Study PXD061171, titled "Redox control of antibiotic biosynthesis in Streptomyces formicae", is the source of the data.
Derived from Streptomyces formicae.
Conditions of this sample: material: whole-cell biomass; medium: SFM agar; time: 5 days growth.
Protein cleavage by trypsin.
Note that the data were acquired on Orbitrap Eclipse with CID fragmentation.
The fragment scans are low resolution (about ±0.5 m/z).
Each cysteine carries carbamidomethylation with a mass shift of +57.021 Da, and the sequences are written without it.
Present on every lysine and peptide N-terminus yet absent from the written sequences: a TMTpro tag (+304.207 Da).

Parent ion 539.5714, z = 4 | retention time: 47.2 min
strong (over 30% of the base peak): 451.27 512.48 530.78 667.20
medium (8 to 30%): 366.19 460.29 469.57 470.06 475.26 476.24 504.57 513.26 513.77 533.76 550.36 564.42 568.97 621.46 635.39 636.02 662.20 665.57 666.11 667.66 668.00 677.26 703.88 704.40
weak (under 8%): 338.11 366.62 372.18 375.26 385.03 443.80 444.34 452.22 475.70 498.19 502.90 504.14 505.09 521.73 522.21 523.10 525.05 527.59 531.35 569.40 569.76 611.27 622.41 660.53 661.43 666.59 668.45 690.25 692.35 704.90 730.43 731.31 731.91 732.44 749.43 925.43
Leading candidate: CKQPFHQAVK
How sure: firm
Monoisotopic mass: 2154.2553 Da; Precursor mass error: +0.5 ppm; Bond coverage: 5 of 9; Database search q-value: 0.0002; Source protein: Chaperone protein DnaK (dnaK, A0A291QK95); Residues: 292-301; Measured neutral mass: 2154.256 Da; Order not shown by the fragments: C1-F5
Peak annotations: b(7)^3 at 512.48; y(1) at 451.27; y(3) at 621.46; b(5)^2 at 635.39; y(2) at 550.36; b(6)^2 at 703.88; y(5)^2 at 443.80; y(3) iso1 at 622.41; y(4) at 749.43; y(1) iso1 at 452.22